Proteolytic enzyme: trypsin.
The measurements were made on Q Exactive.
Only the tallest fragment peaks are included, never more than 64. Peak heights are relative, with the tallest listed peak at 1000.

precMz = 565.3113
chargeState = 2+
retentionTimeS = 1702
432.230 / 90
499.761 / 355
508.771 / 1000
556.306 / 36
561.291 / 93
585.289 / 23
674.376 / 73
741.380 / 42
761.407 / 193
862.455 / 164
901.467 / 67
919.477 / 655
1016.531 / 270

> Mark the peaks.
y10-18^2+ (499.761); y10^2+ (508.771); precursor-18^2+ (556.306); y5 (561.291); int(PGTSIE) (585.289); y6 (674.376); y7 (761.407); y8 (862.455); y9-18 (901.467); y9 (919.477); y10 (1016.531)

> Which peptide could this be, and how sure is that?
LPGTSIEGVEK, probability 99%

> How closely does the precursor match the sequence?
Theoretical m/z = 565.3086, thus error = +4.8 ppm.

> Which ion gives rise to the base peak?
The peak at m/z 508.771 is assigned to y10^2+, which represents the last 10 residues (PGTSIEGVEK), charge 2+.

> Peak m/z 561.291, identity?
m/z 561.291, ion y5, the last 5 residues (EGVEK), charge 1+.